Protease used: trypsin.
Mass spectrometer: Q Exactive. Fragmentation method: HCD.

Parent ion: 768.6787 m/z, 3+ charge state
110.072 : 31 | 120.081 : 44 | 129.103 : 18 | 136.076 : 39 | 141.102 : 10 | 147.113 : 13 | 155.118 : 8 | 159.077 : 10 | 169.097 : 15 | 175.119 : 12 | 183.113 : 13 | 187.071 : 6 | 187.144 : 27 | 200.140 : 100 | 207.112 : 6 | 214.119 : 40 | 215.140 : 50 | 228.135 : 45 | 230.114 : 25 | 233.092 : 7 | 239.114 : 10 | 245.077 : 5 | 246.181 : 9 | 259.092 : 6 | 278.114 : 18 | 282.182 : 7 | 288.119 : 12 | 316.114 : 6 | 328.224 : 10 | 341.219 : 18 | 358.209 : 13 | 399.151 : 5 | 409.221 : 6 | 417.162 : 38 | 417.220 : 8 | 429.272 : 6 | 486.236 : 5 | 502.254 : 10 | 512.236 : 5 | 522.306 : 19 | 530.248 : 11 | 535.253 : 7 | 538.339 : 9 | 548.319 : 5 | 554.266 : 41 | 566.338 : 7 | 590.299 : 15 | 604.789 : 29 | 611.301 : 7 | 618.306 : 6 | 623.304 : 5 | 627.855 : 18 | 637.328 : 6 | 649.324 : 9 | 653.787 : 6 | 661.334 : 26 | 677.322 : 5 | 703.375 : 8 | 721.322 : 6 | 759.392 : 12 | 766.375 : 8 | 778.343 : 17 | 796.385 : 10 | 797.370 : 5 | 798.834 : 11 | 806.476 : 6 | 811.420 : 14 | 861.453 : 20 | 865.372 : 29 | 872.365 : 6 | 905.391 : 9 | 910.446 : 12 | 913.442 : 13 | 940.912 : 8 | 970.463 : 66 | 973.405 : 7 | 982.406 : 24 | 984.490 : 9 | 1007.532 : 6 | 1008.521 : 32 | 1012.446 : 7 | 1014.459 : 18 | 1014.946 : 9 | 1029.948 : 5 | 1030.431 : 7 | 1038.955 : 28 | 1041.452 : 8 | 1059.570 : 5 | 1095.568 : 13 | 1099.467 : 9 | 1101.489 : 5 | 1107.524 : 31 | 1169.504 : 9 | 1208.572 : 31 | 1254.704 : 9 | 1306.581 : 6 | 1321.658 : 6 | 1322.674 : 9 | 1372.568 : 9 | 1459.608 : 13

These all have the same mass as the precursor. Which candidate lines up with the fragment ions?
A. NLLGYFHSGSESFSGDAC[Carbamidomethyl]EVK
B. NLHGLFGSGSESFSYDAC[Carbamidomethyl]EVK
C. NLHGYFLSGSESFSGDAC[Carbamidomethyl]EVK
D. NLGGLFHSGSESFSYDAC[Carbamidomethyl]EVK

Candidate A.

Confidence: 0.99
Matched peaks: a2 = 200.140; b2 = 228.135; imm(F) = 120.081; imm(Y) = 136.076; imm(H) = 110.072; y8 = 865.372; y19(2+) = 1038.955; y18(2+) = 982.406; y1-H2O = 129.103; b3 = 341.219; y7 = 778.343; y1 = 147.113; y14 = 1459.608; y15(2+) = 798.834; b10-NH3(2+) = 530.248; y13 = 1372.568; y10 = 1099.467; y2 = 246.181; y4 = 535.253; y9 = 1012.446; y18-H2O(2+) = 973.405; y19-NH3(2+) = 1030.431; y16(2+) = 872.365; y6 = 721.322; b9-H2O(2+) = 486.236